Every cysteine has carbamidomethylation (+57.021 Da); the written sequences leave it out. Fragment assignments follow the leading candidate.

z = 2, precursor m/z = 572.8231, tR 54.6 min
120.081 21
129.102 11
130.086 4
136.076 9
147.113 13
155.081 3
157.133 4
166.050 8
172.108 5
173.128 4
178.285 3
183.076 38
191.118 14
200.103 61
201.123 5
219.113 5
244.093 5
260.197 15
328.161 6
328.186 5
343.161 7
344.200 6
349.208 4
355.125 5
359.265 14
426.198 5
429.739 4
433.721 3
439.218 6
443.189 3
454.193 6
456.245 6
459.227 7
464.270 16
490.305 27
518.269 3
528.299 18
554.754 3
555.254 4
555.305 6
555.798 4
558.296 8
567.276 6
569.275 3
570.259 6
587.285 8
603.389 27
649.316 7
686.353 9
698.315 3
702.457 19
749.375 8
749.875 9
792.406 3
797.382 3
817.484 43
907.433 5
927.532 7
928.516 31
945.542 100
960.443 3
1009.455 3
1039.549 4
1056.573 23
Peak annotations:
129.10: y1-H2O
130.09: y1-NH3
147.11: y1
172.11: a2
183.08: b2-NH3
200.10: b2
244.09: internal-QD
260.20: y2
328.16: b3
328.19: internal-DVI
343.16: internal-QDV
344.20: internal-VIM
359.27: y3
443.19: b4
456.25: internal-QDVI
459.23: internal-DVIM
464.27: y8-H2O^2
490.31: y4
528.30: y9-H2O^2
603.39: y5
702.46: y6
817.48: y7
927.53: y8-H2O
928.52: y8-NH3
945.54: y8
1056.57: y9-NH3
Ranking: {"AQQDVIMVLK": "99%"}
Molecular formula: C50H89N13O15S
Precursor error: -0.5 ppm
Share of listed intensity explained: 70%
Bonds covered: 8 of 9
From protein: Lipopolysaccharide-responsive and beige-like anchor protein (LRBA, P50851)
Residues: 2504-2513
Order taken from the database: A1-Q2

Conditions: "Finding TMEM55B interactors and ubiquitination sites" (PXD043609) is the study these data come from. The sample is from Homo sapiens. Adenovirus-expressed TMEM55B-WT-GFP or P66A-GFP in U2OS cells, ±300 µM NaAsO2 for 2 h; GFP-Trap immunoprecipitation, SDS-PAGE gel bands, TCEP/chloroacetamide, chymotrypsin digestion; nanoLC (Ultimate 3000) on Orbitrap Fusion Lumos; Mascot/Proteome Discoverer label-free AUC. Sample details: strain: U2OS; material: cells; genotype: overexpression of TMEM55B-GFP; extract: GFP immunoprecipitation, gel bands. The peptide ions were fragmented by HCD; the mass spectrometer was Orbitrap Fusion Lumos.